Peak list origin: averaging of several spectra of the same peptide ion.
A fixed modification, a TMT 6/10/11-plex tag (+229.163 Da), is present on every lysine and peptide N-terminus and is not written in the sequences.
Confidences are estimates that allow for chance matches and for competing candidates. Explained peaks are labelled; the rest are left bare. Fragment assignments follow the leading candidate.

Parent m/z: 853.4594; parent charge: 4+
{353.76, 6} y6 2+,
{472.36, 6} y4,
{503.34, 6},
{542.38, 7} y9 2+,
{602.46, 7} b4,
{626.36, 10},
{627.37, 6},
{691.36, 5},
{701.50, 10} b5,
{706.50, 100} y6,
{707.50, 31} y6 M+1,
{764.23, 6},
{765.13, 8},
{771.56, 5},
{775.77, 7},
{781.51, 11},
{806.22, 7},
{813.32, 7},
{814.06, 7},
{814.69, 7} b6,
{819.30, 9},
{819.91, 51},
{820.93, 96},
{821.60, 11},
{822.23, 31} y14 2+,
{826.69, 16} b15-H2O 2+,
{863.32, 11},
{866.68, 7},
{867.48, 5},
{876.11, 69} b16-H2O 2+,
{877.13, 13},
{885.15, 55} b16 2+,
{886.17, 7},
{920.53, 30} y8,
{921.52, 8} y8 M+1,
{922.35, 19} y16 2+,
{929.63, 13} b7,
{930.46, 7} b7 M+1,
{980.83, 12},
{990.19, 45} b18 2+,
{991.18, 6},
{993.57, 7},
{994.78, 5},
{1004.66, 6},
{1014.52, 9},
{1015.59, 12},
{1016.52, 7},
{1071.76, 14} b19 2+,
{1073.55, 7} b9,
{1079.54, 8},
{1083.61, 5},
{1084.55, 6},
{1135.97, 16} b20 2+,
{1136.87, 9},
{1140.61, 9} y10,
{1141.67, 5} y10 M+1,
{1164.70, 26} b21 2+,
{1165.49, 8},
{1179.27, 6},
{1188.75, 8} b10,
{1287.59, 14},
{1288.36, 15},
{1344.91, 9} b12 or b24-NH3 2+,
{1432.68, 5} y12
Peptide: TTGIVLDSGDGVSHTVPIYEGYTLPHAILR
Confidence: very strong
Chemical formula: C151[13C]4H245N38[15N]O47
Calculated monoisotopic mass: 3409.8085 Da
Matched intensity: 57%
Order not shown by the fragments: T1-I4, S8-G9, G11-H14, T15-V16, P17-I18, T23-L24, P25-H26, A27-R30

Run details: The analysed material came from Zea mays. How were the ions fragmented? By CID. MS2 resolution: low (0.5 m/z tolerance).